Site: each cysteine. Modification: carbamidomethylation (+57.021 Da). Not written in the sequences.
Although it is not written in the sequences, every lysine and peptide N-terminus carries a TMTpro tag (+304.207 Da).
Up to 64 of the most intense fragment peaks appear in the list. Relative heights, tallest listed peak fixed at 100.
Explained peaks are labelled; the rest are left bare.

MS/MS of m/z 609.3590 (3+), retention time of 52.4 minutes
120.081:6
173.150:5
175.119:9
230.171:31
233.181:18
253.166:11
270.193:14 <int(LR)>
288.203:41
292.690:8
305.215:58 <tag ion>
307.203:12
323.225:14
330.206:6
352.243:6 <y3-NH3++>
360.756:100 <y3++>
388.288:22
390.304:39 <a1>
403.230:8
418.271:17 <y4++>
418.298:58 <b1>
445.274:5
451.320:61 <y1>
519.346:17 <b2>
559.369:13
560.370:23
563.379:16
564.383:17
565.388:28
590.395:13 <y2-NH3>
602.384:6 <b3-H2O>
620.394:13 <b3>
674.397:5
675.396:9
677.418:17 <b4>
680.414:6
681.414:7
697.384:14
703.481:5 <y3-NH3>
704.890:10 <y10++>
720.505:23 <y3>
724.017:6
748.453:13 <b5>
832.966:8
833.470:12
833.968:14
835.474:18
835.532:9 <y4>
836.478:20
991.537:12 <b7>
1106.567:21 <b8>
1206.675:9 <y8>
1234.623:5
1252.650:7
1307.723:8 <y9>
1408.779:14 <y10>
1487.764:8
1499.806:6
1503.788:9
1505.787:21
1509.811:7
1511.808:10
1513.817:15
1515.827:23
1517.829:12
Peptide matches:
1. ITTGAQDDLRK	0.99
Elemental formula: C66[13C]14H138N18[15N]4O25
Calculated monoisotopic mass: 1825.0555 Da
Precursor mass error: -0.2 ppm
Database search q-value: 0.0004

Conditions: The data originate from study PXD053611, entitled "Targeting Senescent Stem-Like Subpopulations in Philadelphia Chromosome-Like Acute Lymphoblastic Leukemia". organism=Mus musculus. The sample: run type: fraction series; material: leukemia cells from xenograft; health: CRLF2-rearranged Ph-like B-cell acute lymphoblastic leukemia; treatment: ruxolitinib in vivo; extract: TiO2 phosphopeptide enrichment; mixed channels: ruxolitinib 0, 3, 7, 28, 56 days in two xenograft models; fraction: 13. The digesting enzyme was trypsin. Fragmentation: HCD; instrument: Q Exactive HF.